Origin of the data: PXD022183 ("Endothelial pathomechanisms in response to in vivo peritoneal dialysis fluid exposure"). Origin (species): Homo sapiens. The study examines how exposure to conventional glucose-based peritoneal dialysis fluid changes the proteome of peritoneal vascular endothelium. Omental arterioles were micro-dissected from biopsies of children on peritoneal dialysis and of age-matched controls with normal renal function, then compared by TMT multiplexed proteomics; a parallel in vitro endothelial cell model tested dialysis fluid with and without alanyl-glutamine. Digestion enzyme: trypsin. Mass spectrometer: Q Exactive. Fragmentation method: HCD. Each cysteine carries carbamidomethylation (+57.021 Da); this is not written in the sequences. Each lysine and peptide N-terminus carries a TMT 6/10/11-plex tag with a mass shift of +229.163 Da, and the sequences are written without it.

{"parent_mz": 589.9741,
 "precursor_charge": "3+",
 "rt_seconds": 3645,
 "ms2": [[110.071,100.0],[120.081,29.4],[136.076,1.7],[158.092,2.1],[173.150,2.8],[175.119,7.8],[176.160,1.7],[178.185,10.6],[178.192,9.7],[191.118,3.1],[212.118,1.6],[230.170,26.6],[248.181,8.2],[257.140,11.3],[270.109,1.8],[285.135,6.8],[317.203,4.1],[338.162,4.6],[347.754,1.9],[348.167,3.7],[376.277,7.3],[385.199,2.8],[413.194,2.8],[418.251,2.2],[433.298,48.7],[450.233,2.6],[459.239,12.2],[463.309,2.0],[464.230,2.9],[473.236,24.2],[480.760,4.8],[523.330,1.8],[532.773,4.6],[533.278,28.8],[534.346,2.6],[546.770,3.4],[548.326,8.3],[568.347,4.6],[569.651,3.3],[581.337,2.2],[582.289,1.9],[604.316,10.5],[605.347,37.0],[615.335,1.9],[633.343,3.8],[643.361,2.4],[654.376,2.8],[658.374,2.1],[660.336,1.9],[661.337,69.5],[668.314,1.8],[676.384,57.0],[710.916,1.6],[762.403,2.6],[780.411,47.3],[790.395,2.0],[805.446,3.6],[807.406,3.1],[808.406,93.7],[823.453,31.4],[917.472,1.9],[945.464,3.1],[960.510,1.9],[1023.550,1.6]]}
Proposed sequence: STDAGFHFAGDGK (99%)
Mods: only the fixed ones
Monoisotopic mass: 1766.8993 Da
Share of listed intensity explained: 85%
Bonds covered: 12 of 12
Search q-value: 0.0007
From protein: Integrin beta-1 (ITGB1, P05556)
Position in protein: 277-289
Observed mass: 1766.900 Da
Specificity: one end was not made by the enzyme
Explained peaks:
110.071: immonium H
120.081: immonium F
230.170: tag ion
257.140: internal FH-CO
285.135: internal FH
317.203: b1
376.277: y1
413.194: internal AGFH
418.251: b2
433.298: y2
464.230: b7-H2O(2+)
473.236: b7(2+)
480.760: y7(2+)
533.278: b3
546.770: b8(2+)
548.326: y3
582.289: b9(2+)
604.316: b4
605.347: y4
633.343: a5
658.374: y5-H2O
661.337: b5
668.314: b11(2+)
676.384: y5
780.411: a6
790.395: b6-H2O
805.446: y6-H2O
808.406: b6
823.453: y6
917.472: a7
945.464: b7
960.510: y7